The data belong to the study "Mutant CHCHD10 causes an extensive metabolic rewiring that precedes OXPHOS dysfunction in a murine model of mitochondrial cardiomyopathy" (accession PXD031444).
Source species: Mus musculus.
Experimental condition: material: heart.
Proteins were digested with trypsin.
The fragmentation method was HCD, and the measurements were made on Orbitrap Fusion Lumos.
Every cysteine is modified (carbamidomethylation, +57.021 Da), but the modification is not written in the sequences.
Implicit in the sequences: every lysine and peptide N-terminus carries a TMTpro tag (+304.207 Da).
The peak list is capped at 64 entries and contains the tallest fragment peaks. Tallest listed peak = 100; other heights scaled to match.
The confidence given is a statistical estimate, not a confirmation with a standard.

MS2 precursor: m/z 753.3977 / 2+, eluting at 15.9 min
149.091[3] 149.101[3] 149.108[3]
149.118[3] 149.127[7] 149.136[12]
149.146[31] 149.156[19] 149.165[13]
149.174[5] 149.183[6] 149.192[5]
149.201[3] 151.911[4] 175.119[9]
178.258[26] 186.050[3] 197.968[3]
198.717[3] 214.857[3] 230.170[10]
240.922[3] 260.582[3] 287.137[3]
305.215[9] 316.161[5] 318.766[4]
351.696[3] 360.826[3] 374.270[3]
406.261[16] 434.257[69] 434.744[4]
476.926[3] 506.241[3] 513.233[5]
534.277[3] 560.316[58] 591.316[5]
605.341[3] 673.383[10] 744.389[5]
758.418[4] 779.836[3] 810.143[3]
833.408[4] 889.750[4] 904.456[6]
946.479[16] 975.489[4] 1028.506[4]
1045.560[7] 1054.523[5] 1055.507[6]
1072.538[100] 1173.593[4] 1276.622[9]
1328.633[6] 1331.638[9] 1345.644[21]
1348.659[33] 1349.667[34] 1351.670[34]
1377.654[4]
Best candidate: EPAATGDVQGTR
P(correct): 99%
Also possible: -
Calculated mass: 1504.7806 Da
Share of listed intensity explained: 47%
Bonds covered: 7 of 11
From protein: Xin actin-binding repeat-containing protein 1 (Xirp1, O70373)
Species: Mus musculus
Precursor neutral mass: 1504.781 Da
Peak assignments: 175.119 (y1), 287.137 (int. QGT), 305.215 (tag ion), 316.161 (y3-NH3), 406.261 (a1), 434.257 (b1), 513.233 (int. PAATGD), 560.316 (y5), 673.383 (b4), 744.389 (precursor-H2O²⁺), 833.408 (y8), 904.456 (y9), 946.479 (b7), 975.489 (y10), 1045.560 (b8), 1054.523 (y11-H2O), 1055.507 (y11-NH3), 1072.538 (y11)